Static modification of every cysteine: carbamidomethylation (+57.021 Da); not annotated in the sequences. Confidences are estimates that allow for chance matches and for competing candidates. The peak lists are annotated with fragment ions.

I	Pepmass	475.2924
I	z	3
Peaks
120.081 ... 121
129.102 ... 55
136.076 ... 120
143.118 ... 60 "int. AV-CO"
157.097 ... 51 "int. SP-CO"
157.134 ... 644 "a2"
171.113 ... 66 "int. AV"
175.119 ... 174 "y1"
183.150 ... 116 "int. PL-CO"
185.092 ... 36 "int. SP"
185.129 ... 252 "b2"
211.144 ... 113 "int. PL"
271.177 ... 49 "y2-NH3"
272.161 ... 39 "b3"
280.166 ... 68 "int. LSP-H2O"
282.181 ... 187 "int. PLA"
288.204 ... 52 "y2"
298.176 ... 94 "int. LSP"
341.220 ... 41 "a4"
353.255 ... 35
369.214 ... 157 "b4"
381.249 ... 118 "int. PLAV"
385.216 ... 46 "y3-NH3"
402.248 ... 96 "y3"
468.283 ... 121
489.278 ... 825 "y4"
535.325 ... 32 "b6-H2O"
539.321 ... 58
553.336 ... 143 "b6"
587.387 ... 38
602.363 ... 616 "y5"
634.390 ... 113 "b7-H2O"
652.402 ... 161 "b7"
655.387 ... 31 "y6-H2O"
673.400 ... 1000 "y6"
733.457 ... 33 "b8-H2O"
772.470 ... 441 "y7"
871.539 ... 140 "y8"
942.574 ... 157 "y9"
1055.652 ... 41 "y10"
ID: ALSPLAVVALSNIR
Confidence in the match: confident, 99%
PTMs: none; Formula: C64H114N18O18; Calculated mass: 1422.8558 Da; Precursor mass error: -0.3 ppm; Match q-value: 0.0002; Protein match: Uncharacterized protein (Tb09.244.2780, Q38CZ3); Taxon: Trypanosoma brucei; Residues whose order the peaks leave open: A1-L2

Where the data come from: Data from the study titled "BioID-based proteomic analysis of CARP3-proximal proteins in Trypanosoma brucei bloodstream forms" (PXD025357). The sample under study is from Trypanosoma brucei. Recorded for this sample: material: cells; time: bloodstream form. The digestion used trypsin. MS used: Q Exactive. Peaks come from MaxQuant's processed lists, in which most multiply charged fragments are given as 1+.